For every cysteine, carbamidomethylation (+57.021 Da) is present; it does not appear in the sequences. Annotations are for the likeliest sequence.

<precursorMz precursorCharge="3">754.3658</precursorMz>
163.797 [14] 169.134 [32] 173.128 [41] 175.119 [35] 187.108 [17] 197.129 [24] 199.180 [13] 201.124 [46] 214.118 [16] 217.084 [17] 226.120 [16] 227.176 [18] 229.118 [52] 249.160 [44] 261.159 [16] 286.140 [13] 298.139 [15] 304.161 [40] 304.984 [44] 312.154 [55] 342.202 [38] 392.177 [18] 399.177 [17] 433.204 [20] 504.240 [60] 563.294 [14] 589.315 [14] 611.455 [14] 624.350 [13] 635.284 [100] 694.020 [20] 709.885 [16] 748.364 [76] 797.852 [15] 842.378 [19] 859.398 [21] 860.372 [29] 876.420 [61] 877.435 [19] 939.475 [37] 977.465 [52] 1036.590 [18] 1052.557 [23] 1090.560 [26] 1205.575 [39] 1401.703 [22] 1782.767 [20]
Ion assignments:
| m/z | ion |
|---|---|
| 175.12 | y1 |
| 304.16 | y2 |
| 433.20 | y3 |
| 504.24 | y4 |
| 635.28 | y5 |
| 748.36 | y6 |
| 876.42 | y7 |
| 977.47 | y8 |
| 1090.56 | y9 |
| 1205.58 | y10 |
| 1401.70 | y12 |
| 392.18 | b3 |
| 860.37 | b7 |
| 859.40 | y7-NH3 |
| 842.38 | b7-H2O |
| 249.16 | a2 |
| 169.13 | internal PV-CO |
| 197.13 | internal PV |
| 201.12 | internal DL-CO |
| 217.08 | internal DT |
| 229.12 | internal DL |
| 312.15 | internal PVD |
Best match: LYDTYGFPVDLTQLMAEER, probability 98%
Modified residues: none; Elemental formula: C102H153N23O33S; Calculated mass: 2260.0722 Da; Bonds covered: 12 of 18; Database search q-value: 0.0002; Observed mass: 2260.076 Da; Residues the ladder does not order: L1-D3, T4-F7, P8-V9

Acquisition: Digest: trypsin. Instrument = Q Exactive HF-X; fragmentation = HCD.